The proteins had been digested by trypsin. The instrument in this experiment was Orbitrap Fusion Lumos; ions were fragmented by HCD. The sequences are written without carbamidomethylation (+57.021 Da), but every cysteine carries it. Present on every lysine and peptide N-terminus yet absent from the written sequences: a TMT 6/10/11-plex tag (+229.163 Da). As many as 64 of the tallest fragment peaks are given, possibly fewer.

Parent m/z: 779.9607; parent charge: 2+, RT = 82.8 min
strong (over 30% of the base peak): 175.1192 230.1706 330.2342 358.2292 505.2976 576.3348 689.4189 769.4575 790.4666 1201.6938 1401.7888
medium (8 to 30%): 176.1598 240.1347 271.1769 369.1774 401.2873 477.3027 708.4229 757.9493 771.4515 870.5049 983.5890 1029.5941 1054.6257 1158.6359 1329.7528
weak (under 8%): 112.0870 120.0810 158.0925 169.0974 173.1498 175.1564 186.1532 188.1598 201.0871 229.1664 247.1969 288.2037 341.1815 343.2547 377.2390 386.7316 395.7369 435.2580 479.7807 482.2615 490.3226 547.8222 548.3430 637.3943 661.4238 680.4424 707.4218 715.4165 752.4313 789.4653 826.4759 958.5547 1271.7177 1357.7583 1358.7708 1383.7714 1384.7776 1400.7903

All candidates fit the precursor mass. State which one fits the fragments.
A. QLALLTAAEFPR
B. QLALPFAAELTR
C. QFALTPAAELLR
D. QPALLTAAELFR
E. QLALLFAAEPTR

Option: C; peptide: QFALTPAAELLR.

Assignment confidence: 0.99
Ion assignments: 112.09: imm(R-NH3); 120.08: imm(F); 158.09: y1-NH3; 169.10: int. PA; 175.12: y1; 201.09: int. AE; 230.17: intact tag; 240.13: int. PAA; 271.18: y2-NH3; 288.20: y2; 330.23: a1; 341.18: int. TPAA; 358.23: b1; 369.18: int. PAAE; 401.29: y3; 477.30: a2; 482.26: int. PAAEL; 505.30: b2; 548.34: a3; 576.33: b3; 661.42: a4; 689.42: b4; 752.43: y7-NH3; 769.46: y7; 771.45: parent-NH3(2+); 790.47: b5; 870.50: y8; 958.55: b7; 983.59: y9; 1029.59: b8; 1054.63: y10; 1158.64: b9; 1201.69: y11; 1271.72: b10